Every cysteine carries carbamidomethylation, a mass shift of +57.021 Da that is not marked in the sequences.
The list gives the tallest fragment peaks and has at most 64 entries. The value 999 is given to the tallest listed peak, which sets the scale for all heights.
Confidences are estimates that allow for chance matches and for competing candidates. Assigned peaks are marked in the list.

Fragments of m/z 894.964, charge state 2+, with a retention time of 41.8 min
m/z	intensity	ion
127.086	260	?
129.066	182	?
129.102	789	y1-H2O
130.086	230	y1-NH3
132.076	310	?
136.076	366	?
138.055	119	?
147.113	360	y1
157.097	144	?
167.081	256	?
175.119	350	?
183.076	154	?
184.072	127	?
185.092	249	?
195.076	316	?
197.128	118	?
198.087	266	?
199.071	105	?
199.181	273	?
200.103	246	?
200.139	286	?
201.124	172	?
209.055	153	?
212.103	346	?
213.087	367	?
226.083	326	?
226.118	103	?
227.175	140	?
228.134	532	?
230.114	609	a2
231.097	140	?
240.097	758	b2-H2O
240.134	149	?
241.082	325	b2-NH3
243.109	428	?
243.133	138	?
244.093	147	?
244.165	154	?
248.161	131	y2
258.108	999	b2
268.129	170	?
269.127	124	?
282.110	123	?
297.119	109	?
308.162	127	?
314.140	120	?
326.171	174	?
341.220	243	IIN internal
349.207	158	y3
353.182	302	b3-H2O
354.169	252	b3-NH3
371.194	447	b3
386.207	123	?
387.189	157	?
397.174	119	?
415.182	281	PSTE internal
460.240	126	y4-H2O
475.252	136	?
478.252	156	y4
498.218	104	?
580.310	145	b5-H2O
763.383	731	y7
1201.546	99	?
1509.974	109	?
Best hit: QEIINIVTDPSTETTK
Probability correct: 90%
PTMs: none
Theoretical neutral mass: 1787.9153 Da
Bond coverage: 7 of 15
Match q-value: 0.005
Precursor neutral mass: 1787.913 Da
Order not shown by the fragments: Q1-E2, I4-D9, P10-T12

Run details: Proteins were subjected to digestion with trypsin. The fragments were produced by HCD.